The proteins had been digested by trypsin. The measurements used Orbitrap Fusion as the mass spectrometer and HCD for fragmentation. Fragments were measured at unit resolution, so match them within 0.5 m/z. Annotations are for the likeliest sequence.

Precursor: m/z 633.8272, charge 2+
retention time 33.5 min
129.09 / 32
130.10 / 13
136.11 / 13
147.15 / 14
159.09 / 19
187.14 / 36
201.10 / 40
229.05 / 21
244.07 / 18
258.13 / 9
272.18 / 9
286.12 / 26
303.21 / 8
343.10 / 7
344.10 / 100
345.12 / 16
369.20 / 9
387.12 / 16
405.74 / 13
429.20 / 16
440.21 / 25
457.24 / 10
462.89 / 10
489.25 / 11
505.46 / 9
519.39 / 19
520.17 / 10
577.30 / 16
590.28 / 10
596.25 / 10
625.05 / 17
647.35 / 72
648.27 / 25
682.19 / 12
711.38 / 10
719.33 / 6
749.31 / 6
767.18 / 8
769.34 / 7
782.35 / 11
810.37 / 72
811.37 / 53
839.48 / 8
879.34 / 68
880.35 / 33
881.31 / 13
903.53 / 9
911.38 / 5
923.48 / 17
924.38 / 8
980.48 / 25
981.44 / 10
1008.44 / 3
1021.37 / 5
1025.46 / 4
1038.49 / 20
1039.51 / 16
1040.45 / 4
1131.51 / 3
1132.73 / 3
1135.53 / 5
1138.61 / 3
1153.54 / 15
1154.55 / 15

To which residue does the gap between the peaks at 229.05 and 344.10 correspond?
Taking the difference yields 115.05, in agreement with aspartate (D), residue mass 115.03.

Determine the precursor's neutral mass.
First m/z − 1.00728, then × 2: 1265.640 Da.

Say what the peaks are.
129.09 y1-H2O, 136.11 Y immonium, 147.15 y1, 159.09 W immonium, 201.10 a2, 229.05 b2, 286.12 y2-NH3, 303.21 y2, 344.10 b3, 405.74 y6++, 429.20 a4, 457.24 b4, 489.25 y3, 577.30 y9++, 590.28 y4, 625.05 precursor-H2O++, 647.35 y5, 648.27 y5 isotope, 810.37 y6, 923.48 y7, 924.38 y7 isotope, 1021.37 y8-NH3, 1038.49 y8, 1039.51 y8 isotope, 1135.53 y9-H2O, 1153.54 y9

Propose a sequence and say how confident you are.
LDDLYGTWRK
Conf.: 0.99